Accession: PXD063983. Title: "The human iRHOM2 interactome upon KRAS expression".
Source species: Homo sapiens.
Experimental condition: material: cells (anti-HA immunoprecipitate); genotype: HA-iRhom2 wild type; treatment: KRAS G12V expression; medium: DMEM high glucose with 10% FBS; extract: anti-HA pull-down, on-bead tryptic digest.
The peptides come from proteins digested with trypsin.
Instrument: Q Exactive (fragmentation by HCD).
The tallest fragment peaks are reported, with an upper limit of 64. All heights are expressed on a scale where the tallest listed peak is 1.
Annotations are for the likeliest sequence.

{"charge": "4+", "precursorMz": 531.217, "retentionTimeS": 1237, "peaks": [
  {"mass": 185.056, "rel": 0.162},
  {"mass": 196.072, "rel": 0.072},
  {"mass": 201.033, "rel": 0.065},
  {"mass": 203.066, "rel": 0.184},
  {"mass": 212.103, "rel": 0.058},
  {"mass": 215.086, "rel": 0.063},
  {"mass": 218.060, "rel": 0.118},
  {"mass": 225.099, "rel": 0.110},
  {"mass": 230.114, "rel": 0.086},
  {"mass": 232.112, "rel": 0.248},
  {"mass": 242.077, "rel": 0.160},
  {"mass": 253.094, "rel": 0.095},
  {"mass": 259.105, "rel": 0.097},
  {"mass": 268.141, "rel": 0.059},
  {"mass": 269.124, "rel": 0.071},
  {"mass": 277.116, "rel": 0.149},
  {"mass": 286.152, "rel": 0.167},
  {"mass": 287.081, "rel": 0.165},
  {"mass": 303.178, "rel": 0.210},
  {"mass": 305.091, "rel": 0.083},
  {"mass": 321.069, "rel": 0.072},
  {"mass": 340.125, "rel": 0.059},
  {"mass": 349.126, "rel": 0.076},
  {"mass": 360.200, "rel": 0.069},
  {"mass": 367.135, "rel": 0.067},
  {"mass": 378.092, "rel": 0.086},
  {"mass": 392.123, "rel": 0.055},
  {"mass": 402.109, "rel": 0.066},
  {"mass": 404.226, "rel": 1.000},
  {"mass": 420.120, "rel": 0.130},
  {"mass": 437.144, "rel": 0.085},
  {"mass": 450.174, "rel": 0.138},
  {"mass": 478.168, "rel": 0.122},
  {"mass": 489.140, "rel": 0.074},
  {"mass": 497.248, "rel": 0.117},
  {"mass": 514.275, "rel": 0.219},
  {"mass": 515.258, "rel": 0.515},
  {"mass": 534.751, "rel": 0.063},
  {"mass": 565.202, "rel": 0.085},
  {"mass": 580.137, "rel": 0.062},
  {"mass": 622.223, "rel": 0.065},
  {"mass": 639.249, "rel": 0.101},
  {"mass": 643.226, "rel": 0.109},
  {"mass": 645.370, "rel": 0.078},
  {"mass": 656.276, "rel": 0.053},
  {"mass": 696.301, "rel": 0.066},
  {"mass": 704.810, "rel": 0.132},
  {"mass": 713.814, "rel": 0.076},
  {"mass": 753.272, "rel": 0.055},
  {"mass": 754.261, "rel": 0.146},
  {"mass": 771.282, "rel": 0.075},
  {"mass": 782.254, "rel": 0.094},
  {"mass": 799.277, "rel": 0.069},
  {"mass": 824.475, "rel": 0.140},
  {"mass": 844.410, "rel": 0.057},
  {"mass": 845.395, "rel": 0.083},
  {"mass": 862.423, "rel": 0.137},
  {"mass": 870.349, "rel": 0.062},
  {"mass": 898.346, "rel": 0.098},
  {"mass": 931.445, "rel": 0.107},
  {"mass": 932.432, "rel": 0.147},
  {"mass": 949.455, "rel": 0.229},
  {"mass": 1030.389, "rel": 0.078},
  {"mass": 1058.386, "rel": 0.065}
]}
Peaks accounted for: [(303.178, "y2+"), (404.226, "y3+"), (645.370, "y5+"), (862.423, "y7+"), (949.455, "y8+"), (203.066, "b2+"), (420.120, "b4+"), (286.152, "y2-NH3+"), (514.275, "y4-H2O+"), (515.258, "y4-NH3+"), (844.410, "y7-H2O+"), (845.395, "y7-NH3+"), (931.445, "y8-H2O+"), (932.432, "y8-NH3+"), (534.751, "y9-H2O++"), (713.814, "y12-NH3++"), (185.056, "b2-H2O+"), (242.077, "b3-H2O+"), (402.109, "b4-H2O+"), (392.123, "a4+"), (212.103, "QT-H2O internal"), (218.060, "GC[Carbamidomethyl] internal"), (225.099, "HS internal"), (230.114, "QT internal"), (253.094, "DH internal"), (287.081, "SGC[Carbamidomethyl]-H2O internal"), (305.091, "SGC[Carbamidomethyl] internal"), (321.069, "C[Carbamidomethyl]C[Carbamidomethyl] internal"), (340.125, "DHS internal"), (367.135, "NDH internal"), (378.092, "GC[Carbamidomethyl]C[Carbamidomethyl] internal")]
Candidates: {"DSGC[Carbamidomethyl]C[Carbamidomethyl]VQNDHSGC[Carbamidomethyl]IQTQR": "90%"}
Mods: carbamidomethylation on C4, carbamidomethylation on C5 and carbamidomethylation on C13
Explained intensity: 61%
Bond coverage: 7 of 17
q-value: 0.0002